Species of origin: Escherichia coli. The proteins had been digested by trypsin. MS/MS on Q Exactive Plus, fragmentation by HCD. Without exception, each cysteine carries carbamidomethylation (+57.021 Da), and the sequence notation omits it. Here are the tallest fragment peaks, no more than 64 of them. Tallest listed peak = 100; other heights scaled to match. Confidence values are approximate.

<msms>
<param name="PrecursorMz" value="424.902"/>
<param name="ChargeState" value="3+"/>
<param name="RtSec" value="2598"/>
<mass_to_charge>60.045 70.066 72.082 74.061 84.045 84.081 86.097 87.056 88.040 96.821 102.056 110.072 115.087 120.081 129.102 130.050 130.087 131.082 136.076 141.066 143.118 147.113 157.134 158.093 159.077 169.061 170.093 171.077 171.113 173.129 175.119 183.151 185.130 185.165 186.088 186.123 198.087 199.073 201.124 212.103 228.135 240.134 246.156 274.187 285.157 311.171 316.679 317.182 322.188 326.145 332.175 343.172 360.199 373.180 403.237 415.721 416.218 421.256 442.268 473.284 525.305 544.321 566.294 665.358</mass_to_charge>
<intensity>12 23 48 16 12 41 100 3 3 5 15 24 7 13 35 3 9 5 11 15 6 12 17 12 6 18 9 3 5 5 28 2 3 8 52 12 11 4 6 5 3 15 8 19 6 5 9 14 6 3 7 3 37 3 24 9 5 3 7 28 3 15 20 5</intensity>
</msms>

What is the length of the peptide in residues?
12 residues.

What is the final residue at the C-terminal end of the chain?
Arginine, R.

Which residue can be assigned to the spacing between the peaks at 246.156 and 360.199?
A gap of 114.043 fits asparagine (N), residue mass 114.043.

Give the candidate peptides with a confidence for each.
KAELESAALNAR, 99%

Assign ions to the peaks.
m/z 175.119: y1
m/z 246.156: y2
m/z 360.199: y3
m/z 473.284: y4
m/z 544.321: y5
m/z 416.218: y8²⁺
m/z 442.268: b4
m/z 158.093: y1-NH3
m/z 343.172: y3-NH3
m/z 311.171: b3-H2O
m/z 60.045: immonium S
m/z 84.045: immonium E-H2O
m/z 84.081: immonium K-NH3
m/z 86.097: immonium L/I
m/z 87.056: immonium N
m/z 102.056: immonium E